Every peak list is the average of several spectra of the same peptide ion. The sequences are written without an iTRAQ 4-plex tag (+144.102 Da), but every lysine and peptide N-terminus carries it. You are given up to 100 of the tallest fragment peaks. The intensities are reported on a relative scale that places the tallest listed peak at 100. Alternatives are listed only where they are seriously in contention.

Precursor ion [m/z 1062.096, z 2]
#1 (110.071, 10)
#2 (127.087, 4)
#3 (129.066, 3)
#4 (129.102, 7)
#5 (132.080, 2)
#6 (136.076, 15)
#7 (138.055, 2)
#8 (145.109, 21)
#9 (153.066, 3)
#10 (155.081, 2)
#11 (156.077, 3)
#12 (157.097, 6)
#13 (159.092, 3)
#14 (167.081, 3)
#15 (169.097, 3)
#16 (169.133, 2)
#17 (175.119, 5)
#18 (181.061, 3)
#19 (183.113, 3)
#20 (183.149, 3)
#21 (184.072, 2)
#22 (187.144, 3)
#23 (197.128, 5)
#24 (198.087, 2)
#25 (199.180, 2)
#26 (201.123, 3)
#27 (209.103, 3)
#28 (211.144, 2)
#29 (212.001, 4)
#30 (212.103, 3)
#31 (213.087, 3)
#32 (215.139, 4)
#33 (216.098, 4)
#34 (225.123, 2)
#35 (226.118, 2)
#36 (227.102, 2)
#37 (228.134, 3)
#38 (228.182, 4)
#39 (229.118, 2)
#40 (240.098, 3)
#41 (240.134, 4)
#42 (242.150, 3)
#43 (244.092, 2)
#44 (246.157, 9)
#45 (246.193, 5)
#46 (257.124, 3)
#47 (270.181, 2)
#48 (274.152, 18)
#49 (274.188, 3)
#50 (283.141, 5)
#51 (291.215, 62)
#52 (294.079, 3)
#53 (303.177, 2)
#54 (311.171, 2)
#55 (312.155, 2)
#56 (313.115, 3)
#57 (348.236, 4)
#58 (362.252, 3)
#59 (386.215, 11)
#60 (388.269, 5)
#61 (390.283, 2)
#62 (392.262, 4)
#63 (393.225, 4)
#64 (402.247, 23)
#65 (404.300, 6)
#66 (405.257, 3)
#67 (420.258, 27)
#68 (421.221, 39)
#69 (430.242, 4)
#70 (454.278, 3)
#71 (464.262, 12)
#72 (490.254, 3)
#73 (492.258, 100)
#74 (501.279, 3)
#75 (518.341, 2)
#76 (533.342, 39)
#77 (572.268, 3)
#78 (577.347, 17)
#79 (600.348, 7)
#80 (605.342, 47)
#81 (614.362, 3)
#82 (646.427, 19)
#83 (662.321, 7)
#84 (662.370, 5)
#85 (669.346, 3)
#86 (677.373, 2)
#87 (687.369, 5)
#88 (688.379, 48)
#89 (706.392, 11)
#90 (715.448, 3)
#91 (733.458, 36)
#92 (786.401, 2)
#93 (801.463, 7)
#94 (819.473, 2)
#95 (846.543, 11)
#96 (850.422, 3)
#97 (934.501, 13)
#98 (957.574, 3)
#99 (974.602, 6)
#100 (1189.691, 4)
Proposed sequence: EFALTLDSQQISLLEK, probability 0.99
Molecular formula: C90[13C]6H159N21[15N]2O30; Theoretical neutral mass: 2122.1765 Da; Cleavages seen: 14 of 15; Order taken from the database: S8-Q9
What each peak is:
mz,ion
291.215,y1
420.258,y2
533.342,y3
646.427,y4
733.458,y5
846.543,y6
974.602,y7
1189.691,y9
274.152,b1
421.221,b2
492.258,b3
605.342,b4
706.392,b5
819.473,b6
934.501,b7
274.188,y1-NH3
402.247,y2-H2O
715.448,y5-H2O
957.574,y7-NH3
688.379,b5-H2O
801.463,b6-H2O
246.157,a1
393.225,a2
464.262,a3
577.347,a4
183.113,int(IS-H2O)
187.144,int(LT-CO)
197.128,int(LT-H2O)
198.087,int(SQ-H2O)
201.123,int(IS)
215.139,int(LT)
216.098,int(SQ)
229.118,int(LD)
242.150,int(QI)
257.124,int(QQ)
145.109,cleaved tag

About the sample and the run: Source organism: Plasmodium falciparum. Fragmentation was done with HCD.